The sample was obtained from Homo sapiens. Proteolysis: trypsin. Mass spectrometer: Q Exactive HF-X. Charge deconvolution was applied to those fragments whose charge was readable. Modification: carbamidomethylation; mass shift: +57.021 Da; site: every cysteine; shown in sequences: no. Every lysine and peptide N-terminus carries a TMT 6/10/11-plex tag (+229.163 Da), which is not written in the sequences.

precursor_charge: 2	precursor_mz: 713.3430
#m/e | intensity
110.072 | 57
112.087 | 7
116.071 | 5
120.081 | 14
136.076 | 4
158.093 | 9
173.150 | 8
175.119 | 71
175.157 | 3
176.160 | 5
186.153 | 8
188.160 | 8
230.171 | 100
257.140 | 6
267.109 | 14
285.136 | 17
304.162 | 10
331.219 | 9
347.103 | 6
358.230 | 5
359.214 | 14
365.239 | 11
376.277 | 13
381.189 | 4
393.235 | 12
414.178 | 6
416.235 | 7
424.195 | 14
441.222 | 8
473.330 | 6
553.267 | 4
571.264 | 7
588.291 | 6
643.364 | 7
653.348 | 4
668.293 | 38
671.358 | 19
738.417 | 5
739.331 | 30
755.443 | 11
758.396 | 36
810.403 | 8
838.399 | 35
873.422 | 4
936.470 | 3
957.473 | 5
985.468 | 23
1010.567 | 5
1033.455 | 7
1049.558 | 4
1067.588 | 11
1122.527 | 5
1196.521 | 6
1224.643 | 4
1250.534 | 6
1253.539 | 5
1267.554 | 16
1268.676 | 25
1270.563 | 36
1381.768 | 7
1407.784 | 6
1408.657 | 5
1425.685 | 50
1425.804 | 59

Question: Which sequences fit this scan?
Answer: YCDAVFHER
Confidence: 99%

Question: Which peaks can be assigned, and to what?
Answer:
| m/z | ion |
|---|---|
| 110.072 | imm(H) |
| 112.087 | imm(R-NH3) |
| 120.081 | imm(F) |
| 136.076 | imm(Y) |
| 158.093 | y1-NH3 |
| 175.119 | y1 |
| 230.171 | whole tag |
| 257.140 | FH-CO internal |
| 267.109 | HE internal |
| 285.136 | FH internal |
| 304.162 | y2 |
| 347.103 | CDA internal |
| 365.239 | a1 |
| 393.235 | b1 |
| 414.178 | FHE internal |
| 424.195 | y3-NH3 |
| 441.222 | y3 |
| 553.267 | b2 |
| 571.264 | y4-NH3 |
| 588.291 | y4 |
| 668.293 | b3 |
| 739.331 | b4 |
| 758.396 | y6 |
| 810.403 | a5 |
| 838.399 | b5 |
| 873.422 | y7 |
| 957.473 | a6 |
| 985.468 | b6 |
| 1033.455 | y8 |
| 1122.527 | b7 |
| 1425.685 | p |

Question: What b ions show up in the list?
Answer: b1, b2, b3, b4, b5, b6 and b7.

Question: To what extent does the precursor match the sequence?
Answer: The error is +0.3 ppm, given a calculated m/z of 713.3428.

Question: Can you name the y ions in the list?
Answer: y1, y2, y3, y4, y6, y7 and y8.